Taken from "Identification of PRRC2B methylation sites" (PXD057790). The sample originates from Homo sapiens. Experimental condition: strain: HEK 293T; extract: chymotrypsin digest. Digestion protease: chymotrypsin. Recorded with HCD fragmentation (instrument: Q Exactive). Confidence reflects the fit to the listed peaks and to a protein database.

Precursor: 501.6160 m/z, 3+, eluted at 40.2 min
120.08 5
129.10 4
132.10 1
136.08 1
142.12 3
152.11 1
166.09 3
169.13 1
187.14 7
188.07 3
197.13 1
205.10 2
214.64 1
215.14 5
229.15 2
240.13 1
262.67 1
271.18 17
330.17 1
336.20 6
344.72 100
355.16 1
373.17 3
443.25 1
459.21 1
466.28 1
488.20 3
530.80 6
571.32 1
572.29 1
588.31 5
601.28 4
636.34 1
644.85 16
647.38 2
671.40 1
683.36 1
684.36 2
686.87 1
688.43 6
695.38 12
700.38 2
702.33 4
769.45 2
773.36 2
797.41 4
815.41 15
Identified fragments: 120.08 is immonium F, 166.09 is y1, 187.14 is a2, 197.13 is b2-18, 215.14 is b2, 330.17 is int(TLD), 336.20 is y5-17(2+), 344.72 is y5(2+), 355.16 is int(DEK-18), 373.17 is int(DEK), 443.25 is b4, 459.21 is int(TLDE), 488.20 is int(DEKD), 530.80 is y8(2+), 572.29 is b5, 588.31 is y9(2+), 636.34 is y10-17(2+), 644.85 is y10(2+), 671.40 is y5-17, 683.36 is b6-17, 686.87 is y11-17(2+), 688.43 is y5, 695.38 is y11(2+), 700.38 is b6, 797.41 is b7-18, 815.41 is b7
Leading candidate: LTLDEKDPRRLF, 99%
Formula: C67H111N19O20
Calculated monoisotopic mass: 1501.8253 Da
Bonds covered: 8 of 11
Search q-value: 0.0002
Protein match: Small ribosomal subunit protein uS4 (RPS9, P46781)
Position in protein: 61-72
Taxon: Homo sapiens
Measured neutral mass: 1501.826 Da
Residues the ladder does not order: P8-L11